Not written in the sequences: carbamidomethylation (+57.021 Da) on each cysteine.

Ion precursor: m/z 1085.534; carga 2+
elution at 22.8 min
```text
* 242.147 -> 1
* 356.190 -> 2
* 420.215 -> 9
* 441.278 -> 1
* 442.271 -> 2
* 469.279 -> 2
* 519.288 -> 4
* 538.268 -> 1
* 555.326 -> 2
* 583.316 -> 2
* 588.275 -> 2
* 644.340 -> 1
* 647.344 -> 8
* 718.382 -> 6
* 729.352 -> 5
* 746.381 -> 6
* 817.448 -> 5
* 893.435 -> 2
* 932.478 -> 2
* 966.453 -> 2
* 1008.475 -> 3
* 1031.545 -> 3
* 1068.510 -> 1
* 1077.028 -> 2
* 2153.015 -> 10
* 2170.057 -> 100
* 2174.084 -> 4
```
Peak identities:
- y4, 420.215
- y5, 519.288
- y6, 647.344
- y7, 718.382
- y8, 817.448
- y9, 932.478
- y10, 1031.545
- b2, 242.147
- b3, 356.190
- b4, 469.279
- b5, 583.316
- b6, 746.381
- b8, 1008.475
- b6-NH3, 729.352
- a4, 441.278
- a5, 555.326
- precursor-NH3(2+), 1077.028
- precursor, 2170.057
Top hit: LQNLNYFDMVDVAQVGSTR
Match confidence: almost certain, 99%
Theoretical neutral mass: 2169.0525 Da; Explained intensity: 87%; Cleavages seen: 13 of 18; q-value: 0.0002; Measured neutral mass: 2169.053 Da; Stretches of unproven order: L1-Q2, F7-D8, G16-R19

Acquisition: The biological material was derived from Akkermansia muciniphila ATCC BAA-835. The sample: strain: ATCC BAA-835; treatment: monoculture; medium: BHI base medium; material: cell pellet; time: 24 h. Protease for the digest: trypsin. Mass spectrometer: timsTOF Pro.